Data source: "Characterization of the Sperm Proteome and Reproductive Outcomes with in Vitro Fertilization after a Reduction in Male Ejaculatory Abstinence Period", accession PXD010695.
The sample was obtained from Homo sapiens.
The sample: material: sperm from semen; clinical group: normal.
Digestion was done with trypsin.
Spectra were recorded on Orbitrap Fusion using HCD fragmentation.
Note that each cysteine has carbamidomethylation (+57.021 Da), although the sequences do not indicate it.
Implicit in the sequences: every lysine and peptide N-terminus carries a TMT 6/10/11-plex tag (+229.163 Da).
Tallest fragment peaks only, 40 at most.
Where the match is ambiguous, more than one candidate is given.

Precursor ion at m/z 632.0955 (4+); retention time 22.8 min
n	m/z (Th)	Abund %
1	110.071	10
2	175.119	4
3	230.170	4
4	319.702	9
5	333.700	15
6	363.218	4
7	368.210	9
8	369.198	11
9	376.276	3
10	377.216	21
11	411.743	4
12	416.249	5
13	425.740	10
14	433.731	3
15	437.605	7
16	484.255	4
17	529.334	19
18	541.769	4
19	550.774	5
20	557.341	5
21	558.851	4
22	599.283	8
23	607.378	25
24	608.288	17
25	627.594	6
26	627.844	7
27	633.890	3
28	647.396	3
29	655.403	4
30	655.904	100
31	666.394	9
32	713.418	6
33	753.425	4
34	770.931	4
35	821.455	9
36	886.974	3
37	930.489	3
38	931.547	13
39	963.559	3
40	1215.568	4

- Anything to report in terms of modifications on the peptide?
  No modification to report.

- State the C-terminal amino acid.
  Residue: arginine (R).

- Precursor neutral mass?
  The calculation (m/z − 1.00728) × 4 returns 2524.353 Da.

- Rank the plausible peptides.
  WLHSMTDDPPTTKPLTAR, probability 0.99

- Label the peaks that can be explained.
  * 175.119 = y1
* 557.341 = y5
* 558.851 = y8++
* 607.378 = y9++
* 655.904 = y10++
* 437.605 = y10+++
* 713.418 = y11++
* 770.931 = y12++
* 821.455 = y13++
* 886.974 = y14++
* 930.489 = y15++
* 416.249 = b1
* 529.334 = b2
* 666.394 = b3
* 333.700 = b3++
* 753.425 = b4
* 377.216 = b4++
* 550.774 = b7++
* 1215.568 = b8
* 608.288 = b8++
* 647.396 = y10-NH3++
* 368.210 = b4-H2O++
* 433.731 = b5-H2O++
* 484.255 = b6-H2O++
* 541.769 = b7-H2O++
* 599.283 = b8-H2O++
* 627.594 = p-H2O++++
* 627.844 = p-NH3++++
* 110.071 = H immonium
* 230.170 = tag ion

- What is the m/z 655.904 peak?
  The peak at m/z 655.904 is the ion y10++, which here means the last 10 residues (PPTTKPLTAR), charge 2+.

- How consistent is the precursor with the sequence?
  Referenced to the computed m/z of 632.0951, the error is +0.6 ppm.

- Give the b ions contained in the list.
  b1, b2, b3, b4, b7 and b8.

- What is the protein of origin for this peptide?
  NADH dehydrogenase [ubiquinone] 1 alpha subcomplex subunit 12 (NDUFA12, Q9UI09), residues 89 to 106.